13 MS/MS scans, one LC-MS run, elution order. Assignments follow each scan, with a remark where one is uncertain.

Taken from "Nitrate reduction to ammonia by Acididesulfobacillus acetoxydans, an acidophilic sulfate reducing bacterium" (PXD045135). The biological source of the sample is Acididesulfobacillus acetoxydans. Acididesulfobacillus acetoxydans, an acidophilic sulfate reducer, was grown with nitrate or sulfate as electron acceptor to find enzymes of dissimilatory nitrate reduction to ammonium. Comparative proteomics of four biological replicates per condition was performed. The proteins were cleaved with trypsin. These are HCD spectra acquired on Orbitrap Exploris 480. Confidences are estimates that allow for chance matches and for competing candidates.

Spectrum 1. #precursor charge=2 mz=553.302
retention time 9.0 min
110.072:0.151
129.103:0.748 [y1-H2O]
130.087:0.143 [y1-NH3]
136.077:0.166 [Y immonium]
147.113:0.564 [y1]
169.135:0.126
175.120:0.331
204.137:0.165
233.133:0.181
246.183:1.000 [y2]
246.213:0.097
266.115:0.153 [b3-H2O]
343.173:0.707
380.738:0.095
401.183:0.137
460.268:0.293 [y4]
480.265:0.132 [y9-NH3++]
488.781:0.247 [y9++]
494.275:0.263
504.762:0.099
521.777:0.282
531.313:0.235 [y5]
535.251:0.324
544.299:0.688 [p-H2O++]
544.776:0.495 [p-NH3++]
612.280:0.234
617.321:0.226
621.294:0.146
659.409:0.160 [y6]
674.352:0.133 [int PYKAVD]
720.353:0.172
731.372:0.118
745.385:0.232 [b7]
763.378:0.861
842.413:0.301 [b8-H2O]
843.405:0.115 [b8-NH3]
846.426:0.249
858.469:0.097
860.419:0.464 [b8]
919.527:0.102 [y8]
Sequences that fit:
1) EGPYKAVDVK | 99%
Chemical formula: C50H80N12O16; Explained intensity: 56%

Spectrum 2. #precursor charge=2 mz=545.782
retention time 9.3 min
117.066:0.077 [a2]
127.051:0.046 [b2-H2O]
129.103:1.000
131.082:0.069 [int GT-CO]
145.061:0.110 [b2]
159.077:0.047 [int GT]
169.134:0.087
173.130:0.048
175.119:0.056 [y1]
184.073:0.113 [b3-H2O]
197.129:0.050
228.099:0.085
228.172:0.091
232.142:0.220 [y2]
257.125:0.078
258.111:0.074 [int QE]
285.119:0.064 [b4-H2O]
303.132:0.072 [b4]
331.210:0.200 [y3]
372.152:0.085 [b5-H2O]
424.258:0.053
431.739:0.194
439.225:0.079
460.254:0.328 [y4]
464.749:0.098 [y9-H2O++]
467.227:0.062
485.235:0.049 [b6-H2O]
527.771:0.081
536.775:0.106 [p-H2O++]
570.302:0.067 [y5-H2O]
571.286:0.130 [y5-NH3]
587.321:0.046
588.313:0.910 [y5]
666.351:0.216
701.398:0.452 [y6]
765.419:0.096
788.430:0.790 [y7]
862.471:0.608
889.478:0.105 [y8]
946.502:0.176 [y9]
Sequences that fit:
1) GSGTSIQEVGR | 99%
Chemical formula: C43H75N15O18; Explained intensity: 61%

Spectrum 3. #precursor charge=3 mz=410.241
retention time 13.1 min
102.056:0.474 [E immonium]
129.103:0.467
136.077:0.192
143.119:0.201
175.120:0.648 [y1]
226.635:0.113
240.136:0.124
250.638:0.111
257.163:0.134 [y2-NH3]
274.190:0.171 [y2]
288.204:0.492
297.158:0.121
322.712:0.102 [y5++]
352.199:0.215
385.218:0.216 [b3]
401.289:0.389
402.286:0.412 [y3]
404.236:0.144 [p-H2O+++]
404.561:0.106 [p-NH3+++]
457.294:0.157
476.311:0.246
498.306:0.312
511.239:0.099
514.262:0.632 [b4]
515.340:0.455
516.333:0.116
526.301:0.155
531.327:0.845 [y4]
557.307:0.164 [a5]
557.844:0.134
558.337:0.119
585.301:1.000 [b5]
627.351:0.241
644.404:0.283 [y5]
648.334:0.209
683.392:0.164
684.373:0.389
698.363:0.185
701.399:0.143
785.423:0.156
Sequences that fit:
1) RLDEALEKVR | 99%
Chemical formula: C52H93N17O17; Explained intensity: 48%

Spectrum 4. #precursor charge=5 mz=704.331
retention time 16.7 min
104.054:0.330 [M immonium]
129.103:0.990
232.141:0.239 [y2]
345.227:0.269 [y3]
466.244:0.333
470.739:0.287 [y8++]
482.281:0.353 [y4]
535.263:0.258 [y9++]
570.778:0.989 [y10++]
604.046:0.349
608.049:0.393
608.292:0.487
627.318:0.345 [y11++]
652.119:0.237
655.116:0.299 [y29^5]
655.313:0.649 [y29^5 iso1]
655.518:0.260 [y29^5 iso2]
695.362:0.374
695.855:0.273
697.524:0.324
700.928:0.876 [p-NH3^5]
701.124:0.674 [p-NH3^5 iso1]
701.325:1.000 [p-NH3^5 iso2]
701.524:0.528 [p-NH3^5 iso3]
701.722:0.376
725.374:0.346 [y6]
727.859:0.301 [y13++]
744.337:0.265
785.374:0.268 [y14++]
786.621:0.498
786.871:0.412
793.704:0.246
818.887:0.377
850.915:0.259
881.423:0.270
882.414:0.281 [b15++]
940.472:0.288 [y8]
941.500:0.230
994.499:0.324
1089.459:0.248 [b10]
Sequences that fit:
1) MDKGLDENADQRFDKNADSNLAENTNEHLGR | 90%
Chemical formula: C142H225N47O56S; Explained intensity: 56%

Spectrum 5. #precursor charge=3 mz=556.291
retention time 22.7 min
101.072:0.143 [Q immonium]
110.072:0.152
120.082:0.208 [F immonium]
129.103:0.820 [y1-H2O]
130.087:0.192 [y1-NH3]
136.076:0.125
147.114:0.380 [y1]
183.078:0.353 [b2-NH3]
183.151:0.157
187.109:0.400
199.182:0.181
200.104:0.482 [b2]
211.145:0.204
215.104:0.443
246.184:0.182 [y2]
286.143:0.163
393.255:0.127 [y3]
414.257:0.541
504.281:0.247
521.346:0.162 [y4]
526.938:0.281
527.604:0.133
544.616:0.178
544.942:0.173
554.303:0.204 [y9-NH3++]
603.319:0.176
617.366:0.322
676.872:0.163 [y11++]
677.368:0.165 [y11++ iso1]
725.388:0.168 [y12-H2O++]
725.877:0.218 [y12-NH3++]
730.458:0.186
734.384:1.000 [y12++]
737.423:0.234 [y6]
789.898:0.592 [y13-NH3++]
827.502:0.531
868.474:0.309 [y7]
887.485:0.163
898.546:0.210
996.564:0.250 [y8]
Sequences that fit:
1) AQDDLQKMTDKFVK | 99%
Chemical formula: C72H119N19O24S; Explained intensity: 56%

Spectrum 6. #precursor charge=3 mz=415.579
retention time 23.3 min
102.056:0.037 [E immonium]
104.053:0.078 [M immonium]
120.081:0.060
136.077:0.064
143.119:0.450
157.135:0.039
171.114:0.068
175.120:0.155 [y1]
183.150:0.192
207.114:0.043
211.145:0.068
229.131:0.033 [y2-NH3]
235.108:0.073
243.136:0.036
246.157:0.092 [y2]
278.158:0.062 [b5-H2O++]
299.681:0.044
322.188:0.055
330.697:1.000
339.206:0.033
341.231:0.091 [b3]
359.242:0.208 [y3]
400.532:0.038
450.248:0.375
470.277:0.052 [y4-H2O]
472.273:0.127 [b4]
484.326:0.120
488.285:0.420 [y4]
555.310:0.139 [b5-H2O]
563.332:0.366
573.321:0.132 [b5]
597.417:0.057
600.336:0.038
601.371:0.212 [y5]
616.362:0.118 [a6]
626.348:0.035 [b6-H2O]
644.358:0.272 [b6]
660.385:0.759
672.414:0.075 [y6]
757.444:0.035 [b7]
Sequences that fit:
1) RALMTALEIAR | 99%
Chemical formula: C53H97N17O15S; Explained intensity: 37%

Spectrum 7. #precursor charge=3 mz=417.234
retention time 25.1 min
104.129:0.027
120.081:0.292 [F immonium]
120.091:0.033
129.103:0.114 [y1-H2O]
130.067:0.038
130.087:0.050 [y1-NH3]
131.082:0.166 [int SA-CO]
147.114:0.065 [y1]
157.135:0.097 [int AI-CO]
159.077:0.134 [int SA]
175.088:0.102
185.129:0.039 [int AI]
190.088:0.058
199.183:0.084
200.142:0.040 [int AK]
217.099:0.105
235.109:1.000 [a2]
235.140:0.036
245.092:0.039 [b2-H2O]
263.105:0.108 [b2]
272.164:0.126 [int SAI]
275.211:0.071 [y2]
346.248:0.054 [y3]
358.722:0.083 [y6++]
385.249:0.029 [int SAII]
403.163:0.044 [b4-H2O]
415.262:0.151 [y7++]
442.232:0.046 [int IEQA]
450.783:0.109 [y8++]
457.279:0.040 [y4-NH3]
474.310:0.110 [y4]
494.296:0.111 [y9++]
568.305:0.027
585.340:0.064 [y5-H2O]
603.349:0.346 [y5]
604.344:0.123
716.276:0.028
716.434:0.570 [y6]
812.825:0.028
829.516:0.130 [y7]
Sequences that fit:
1) DFSAIIEQAKK | 99%
Chemical formula: C56H92N14O18; Explained intensity: 86%

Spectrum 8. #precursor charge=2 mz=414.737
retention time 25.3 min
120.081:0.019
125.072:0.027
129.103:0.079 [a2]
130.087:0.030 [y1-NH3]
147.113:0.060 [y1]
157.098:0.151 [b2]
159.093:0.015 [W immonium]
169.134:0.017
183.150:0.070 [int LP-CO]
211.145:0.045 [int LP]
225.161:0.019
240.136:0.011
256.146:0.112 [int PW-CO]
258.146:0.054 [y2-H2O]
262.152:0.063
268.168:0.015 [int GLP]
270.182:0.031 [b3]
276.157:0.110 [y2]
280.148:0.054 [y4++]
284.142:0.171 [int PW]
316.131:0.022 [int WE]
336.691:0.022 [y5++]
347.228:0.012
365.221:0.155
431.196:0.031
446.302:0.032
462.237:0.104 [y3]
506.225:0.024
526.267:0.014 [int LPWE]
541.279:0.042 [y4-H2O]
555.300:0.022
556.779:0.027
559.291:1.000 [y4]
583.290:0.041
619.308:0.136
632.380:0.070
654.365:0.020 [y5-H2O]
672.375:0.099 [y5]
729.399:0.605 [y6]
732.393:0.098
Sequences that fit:
1) VGLPWEK | 99%
Chemical formula: C40H61N9O10; Explained intensity: 78%

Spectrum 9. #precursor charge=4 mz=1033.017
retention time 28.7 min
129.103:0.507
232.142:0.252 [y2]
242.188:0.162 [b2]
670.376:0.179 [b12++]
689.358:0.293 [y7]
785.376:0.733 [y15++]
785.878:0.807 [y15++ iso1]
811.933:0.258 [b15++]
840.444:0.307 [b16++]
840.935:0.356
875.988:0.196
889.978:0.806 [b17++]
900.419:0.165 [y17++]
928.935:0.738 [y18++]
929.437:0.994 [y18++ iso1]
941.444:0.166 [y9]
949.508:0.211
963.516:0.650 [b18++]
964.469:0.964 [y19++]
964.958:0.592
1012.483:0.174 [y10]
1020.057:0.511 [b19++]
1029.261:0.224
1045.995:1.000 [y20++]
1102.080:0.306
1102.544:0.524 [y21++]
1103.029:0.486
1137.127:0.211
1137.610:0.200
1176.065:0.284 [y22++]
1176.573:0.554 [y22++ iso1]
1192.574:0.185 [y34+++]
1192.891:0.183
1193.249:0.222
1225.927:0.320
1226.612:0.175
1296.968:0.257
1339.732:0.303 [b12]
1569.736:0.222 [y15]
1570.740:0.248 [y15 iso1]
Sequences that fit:
1) IKNVVSGERQDLPADGVFIYAGTEPNAQFAHDGLTADGR | 90%
Chemical formula: C180H278N52O60; Explained intensity: 72%

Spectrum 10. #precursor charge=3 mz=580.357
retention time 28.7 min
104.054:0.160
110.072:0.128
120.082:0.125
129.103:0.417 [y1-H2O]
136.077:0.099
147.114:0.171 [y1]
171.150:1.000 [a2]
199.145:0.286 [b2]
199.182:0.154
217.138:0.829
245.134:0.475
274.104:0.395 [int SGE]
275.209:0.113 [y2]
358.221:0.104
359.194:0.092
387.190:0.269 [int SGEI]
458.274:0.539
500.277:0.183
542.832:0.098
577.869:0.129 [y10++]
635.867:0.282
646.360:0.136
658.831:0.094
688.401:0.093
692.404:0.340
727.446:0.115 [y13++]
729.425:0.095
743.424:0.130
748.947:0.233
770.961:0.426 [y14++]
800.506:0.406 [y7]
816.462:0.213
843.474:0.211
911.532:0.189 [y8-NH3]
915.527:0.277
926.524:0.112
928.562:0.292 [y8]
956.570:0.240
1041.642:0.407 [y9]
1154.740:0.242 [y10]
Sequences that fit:
1) VVSGEILLQGQNLLKK | 99%
Chemical formula: C78H139N21O23; Explained intensity: 47%
Apparently also in the isolation window: MLIIGEKLNSAIPSVR [z=3] - 245.134 [b2]; 358.221 [b3]; 458.274 [y4]; 729.425 [y7]; 843.474 [y8]

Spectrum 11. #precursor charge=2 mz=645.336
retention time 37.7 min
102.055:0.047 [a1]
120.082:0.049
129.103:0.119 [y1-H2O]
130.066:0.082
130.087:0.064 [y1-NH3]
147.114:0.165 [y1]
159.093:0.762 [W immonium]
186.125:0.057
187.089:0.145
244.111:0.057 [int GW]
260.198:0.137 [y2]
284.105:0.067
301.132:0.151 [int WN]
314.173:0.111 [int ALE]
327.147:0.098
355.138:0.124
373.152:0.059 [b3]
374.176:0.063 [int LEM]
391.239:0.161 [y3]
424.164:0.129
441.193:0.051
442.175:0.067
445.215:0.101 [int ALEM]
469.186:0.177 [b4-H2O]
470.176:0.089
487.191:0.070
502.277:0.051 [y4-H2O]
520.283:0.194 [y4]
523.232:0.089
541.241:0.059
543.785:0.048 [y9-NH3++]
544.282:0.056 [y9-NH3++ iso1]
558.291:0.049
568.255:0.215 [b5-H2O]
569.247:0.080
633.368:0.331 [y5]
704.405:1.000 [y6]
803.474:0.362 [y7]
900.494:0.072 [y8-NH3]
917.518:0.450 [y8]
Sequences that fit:
1) EGWNVALEMLK | 99%
Chemical formula: C58H92N14O17S; Explained intensity: 79%

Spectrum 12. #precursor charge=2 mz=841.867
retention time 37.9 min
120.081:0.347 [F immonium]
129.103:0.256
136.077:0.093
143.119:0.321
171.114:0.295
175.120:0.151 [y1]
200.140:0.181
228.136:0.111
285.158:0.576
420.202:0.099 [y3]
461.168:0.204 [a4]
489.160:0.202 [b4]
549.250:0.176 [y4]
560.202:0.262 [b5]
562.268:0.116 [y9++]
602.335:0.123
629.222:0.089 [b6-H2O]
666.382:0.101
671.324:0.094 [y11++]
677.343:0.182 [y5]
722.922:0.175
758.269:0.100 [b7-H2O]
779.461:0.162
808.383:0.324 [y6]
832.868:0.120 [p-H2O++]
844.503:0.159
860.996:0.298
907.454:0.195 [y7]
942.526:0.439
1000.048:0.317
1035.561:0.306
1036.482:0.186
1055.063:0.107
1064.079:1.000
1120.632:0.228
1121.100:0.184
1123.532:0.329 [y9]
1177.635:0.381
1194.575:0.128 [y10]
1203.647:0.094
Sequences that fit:
1) (-17.03)-QDDFASEVMKEMNR | 99%
Chemical formula: C69H107N19O26S2; Explained intensity: 34%

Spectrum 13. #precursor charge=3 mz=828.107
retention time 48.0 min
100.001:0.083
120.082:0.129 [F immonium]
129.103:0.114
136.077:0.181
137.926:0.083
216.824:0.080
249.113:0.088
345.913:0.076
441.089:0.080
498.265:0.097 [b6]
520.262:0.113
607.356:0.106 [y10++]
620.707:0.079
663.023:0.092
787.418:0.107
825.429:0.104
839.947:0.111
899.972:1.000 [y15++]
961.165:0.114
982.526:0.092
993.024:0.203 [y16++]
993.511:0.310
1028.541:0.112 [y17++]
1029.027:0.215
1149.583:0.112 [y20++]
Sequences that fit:
1) IAGGQAWPEFPDLAEEVREVLR | 60%